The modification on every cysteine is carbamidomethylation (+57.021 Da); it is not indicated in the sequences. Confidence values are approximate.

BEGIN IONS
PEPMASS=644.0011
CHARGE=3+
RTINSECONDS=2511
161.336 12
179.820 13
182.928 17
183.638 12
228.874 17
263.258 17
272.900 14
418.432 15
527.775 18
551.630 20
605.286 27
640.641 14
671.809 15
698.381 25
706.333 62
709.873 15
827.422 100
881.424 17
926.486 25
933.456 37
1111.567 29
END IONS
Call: RAELLDEVAGGITASGGDAK (prob. 90%)
PTMs: none
Formula: C80H136N24O31
Mass error: +0.6 ppm
Share of listed intensity explained: 62%
Observed mass: 1928.981 Da
Peak identities: 605.286 -> y7; 706.333 -> y8; 933.456 -> y11; 698.381 -> b6; 827.422 -> b7; 926.486 -> b8; 527.775 -> b10++; 1111.567 -> b11

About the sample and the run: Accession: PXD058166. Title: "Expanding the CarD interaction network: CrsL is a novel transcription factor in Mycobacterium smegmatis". Taxon: Mycolicibacterium smegmatis. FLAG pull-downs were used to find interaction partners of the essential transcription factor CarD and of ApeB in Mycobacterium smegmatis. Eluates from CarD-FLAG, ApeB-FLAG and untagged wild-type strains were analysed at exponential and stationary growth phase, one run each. Conditions of this sample: material: cells; genotype: ApeB-FLAG; treatment: anhydrotetracycline induction; dose: 10 ng/mL anhydrotetracycline; time: exponential phase (6 h); medium: Middlebrook 7H9 with 0.2% glycerol and 0.05% Tween 80; extract: anti-FLAG immunoprecipitation eluate. Digested with trypsin. Fragmentation by HCD; spectra measured on Orbitrap Fusion Lumos.